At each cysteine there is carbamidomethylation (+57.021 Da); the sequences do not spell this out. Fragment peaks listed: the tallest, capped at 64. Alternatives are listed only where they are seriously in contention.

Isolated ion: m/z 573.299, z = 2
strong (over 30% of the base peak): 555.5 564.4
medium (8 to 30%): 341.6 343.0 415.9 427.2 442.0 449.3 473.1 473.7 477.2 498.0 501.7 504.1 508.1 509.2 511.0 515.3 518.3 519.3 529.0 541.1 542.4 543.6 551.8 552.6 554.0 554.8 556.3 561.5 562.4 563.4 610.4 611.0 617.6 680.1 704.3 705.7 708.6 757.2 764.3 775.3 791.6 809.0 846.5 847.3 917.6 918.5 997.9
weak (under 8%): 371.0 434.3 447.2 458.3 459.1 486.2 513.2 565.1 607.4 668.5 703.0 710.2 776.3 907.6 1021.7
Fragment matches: 447.2 [y4]; 518.3 [y5]; 704.3 [y7]; 775.3 [y8]; 846.5 [y9]; 917.6 [y10]; 371.0 [b4]; 442.0 [b5]; 610.4 [b7-H2O]; 564.4 [precursor-H2O²⁺]; 776.3 [y8 iso1]
Shortlist: {"VEAAASVANASR": "99%"}
PTMs: none
Chemical formula: C46H80N16O18
Monoisotopic mass: 1144.5836 Da
Share of listed intensity explained: 25%
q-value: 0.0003

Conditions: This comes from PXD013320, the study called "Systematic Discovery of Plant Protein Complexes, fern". Organism(s): Ceratopteris richardii. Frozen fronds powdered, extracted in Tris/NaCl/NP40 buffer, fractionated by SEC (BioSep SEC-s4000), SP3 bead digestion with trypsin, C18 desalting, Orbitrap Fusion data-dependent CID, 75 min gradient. The sample: run type: fraction series; material: frond extract; extract: native extract, size exclusion chromatography. Digestion: trypsin. Recorded on Orbitrap Fusion. The fragment scans are low resolution (about ±0.5 m/z).